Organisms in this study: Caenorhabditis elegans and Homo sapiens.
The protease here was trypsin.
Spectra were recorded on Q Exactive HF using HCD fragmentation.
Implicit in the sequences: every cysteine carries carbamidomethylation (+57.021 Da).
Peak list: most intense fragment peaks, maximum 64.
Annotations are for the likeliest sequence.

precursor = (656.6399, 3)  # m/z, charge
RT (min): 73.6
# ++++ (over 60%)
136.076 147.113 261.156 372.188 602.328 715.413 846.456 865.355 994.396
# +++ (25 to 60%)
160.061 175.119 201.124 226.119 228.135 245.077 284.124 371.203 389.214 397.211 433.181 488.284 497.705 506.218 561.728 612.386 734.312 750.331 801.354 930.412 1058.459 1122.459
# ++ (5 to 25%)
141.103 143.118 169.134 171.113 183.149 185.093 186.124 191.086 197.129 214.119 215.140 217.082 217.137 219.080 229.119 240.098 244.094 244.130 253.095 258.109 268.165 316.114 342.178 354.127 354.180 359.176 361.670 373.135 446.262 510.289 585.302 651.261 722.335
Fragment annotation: 147.113 is y1; 261.156 is y2; 389.214 is y3; 488.284 is y4; 602.328 is y5; 715.413 is y6; 846.456 is y7; 219.080 is b2; 651.261 is b5; 750.331 is b6; 865.355 is b7; 433.181 is b7^2+; 994.396 is b8; 497.705 is b8^2+; 1122.459 is b9; 561.728 is b9^2+; 244.130 is y2-NH3; 371.203 is y3-H2O; 372.188 is y3-NH3; 585.302 is y5-NH3; 801.354 is b7-CH4SO; 1058.459 is b9-CH4SO; 191.086 is a2; 722.335 is a6; 186.124 is internal-NV-CO; 201.124 is internal-EV-CO; 214.119 is internal-NV; 217.082 is internal-DE-CO; 228.135 is internal-LN; 229.119 is internal-EV; 240.098 is internal-EQ-H2O; 245.077 is internal-DE; 258.109 is internal-EQ; 342.178 is internal-NVQ; 359.176 is internal-MLN; 373.135 is internal-DEQ
Putative IDs:
* MSM(+15.99)REVDEQMLNVQNK [0.80]
* M(+15.99)SMREVDEQMLNVQNK [0.20]
Localization is not certain.
Protein: Tubulin beta-2 chain (tbb-2, P52275)
Measured neutral mass: 1966.898 Da